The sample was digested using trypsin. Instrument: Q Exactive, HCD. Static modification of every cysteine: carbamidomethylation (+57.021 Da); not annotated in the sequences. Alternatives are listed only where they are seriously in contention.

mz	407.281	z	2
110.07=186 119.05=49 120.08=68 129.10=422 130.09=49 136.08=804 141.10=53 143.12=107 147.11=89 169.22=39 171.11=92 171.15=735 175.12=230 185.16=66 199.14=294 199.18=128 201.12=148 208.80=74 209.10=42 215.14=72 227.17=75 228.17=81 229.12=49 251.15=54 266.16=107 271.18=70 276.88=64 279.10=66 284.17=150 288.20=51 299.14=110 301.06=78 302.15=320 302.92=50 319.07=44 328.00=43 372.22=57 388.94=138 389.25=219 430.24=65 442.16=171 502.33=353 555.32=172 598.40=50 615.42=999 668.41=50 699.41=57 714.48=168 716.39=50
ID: VVLLTLR [secure, 99%]
Elemental formula: C38H72N10O9; Calculated mass: 812.5484 Da; Explained intensity: 45%; Bonds covered: 6 of 6; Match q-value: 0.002; Stretches of unproven order: none
Assignments: 175.12 (y1 +R), 288.20 (y2 +L), 389.25 (y3 +T), 502.33 (y4 +L), 615.42 (y5 +L), 714.48 (y6 +V), 199.14 (b2 +VV), 271.18 (y2-NH3), 372.22 (y3-NH3), 598.40 (y5-NH3), 171.15 (a2), 199.18 (int(LL-CO)), 215.14 (int(LT)), 227.17 (int(LL))